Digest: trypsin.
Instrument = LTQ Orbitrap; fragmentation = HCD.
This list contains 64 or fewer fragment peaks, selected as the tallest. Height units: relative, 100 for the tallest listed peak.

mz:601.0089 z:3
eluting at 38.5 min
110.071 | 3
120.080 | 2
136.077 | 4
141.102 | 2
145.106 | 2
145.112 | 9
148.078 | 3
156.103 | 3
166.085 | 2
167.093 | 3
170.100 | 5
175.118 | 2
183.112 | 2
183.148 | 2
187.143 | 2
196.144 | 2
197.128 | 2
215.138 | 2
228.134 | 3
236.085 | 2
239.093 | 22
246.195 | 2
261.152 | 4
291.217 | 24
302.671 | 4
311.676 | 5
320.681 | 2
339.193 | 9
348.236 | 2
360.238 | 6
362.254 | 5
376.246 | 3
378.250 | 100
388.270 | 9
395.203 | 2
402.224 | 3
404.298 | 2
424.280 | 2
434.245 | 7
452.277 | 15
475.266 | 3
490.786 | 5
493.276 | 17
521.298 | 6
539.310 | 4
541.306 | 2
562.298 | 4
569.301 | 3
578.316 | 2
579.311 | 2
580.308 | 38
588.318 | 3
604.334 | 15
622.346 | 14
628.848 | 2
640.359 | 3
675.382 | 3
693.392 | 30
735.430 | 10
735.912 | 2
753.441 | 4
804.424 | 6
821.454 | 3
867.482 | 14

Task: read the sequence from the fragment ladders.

From precursor m/z 601.0089 and charge 3+, the neutral mass comes to 1800.005 Da.

With water plus a proton (19.018) as the starting point, the y ladder from the C-terminus reads:
y1 291.217: +272.199 = K(+144.10)
y2 378.250: +87.033 = S
y3 493.276: +115.026 = D
y4 580.308: +87.032 = S
y5 693.392: +113.084 = L/I
y6 821.454: +128.062 = Q
Gap between the last y ion and the whole peptide (MH+): 979.56 = a gap that this step does not resolve

b series, reading in from the N-terminus, initial value a proton (1.007):
b1 339.193: +338.186 = H(+57.02) with the terminal +144.10
b2 452.277: +113.084 = L/I
b3 539.310: +87.033 = S
b4 640.359: +101.049 = T
b5 753.441: +113.082 = L/I
b6 867.482: +114.041 = N

Across the two ladders, b 867.482 to the complement of y 821.454: 113.08 = L/I

The peptide matched here is [+144.1021]-H[+57.0215]ISTLNIQLSDSK[+144.1021]; its mass is calculated as 1799.998 Da. Caveat: nothing in these steps tells L from I.

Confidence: 0.90
What each peak is: 378.250 is y2, 580.308 is y4, 693.392 is y5, 291.217 is y1, 493.276 is y3, 452.277 is b2, 867.482 is b6, 622.346 is b4-H2O, 735.430 is b5-H2O, 339.193 is b1, 434.245 is b6(2+), 521.298 is b3-H2O, 804.424 is y6-NH3, 360.238 is y2-H2O, 490.786 is b7(2+), 170.100 is b1(2+), 311.676 is b4-H2O(2+), 539.310 is b3, 562.298 is y4-H2O, 753.441 is b5, 261.152 is b3-H2O(2+), 228.134 is int LN, 821.454 is y6, 675.382 is y11(2+), 110.071 is H immonium, 640.359 is b4, 402.224 is y6-H2O(2+), 475.266 is y3-H2O, 320.681 is b4(2+), 187.143 is int TL-CO, 197.128 is int TL-H2O, 215.138 is int TL, 424.280 is a2